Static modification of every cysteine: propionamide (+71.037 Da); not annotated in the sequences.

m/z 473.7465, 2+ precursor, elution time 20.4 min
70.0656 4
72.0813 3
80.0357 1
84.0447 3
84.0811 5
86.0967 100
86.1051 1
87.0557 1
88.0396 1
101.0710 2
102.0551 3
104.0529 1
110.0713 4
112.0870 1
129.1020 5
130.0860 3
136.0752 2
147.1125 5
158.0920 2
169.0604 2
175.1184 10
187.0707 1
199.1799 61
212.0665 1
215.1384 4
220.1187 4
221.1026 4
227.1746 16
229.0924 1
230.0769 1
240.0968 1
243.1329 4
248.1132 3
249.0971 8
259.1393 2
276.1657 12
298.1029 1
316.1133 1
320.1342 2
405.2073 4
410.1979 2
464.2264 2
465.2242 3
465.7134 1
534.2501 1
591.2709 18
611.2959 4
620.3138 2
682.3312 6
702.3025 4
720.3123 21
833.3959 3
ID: LLEGEETR (0.99)
Modified residues: none | Formula: C39H67N11O16 | Matched intensity: 76% | Bonds covered: 7 of 7 | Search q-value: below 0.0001 | Measured neutral mass: 945.478 Da | Residues whose order the peaks leave open: none
Marked peaks:
y1 175.12
y2 276.17
y3 405.21
y4 534.25
y5 591.27
y6 720.31
y7 833.40
b2 227.17
y1-NH3 158.09
y2-NH3 259.14
y6-H2O 702.30
a2 199.18
internal EG-H2O 169.06
internal EG 187.07
internal LE-CO 215.14
internal LE 243.13
internal EGE-H2O 298.10
internal EGE 316.11
imm(E-H2O) 84.04
imm(L/I) 86.10
imm(E) 102.06
imm(R-NH3) 112.09

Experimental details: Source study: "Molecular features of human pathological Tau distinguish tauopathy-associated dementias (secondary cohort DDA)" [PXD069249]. Taxonomy: Homo sapiens. Conditions of this sample: material: brain tissue, Brodmann area 39; extract: sarkosyl-insoluble fraction; clinical group: corticobasal degeneration. Peptides were produced with trypsin as the protease. Fragmentation by HCD; spectra measured on Q Exactive HF.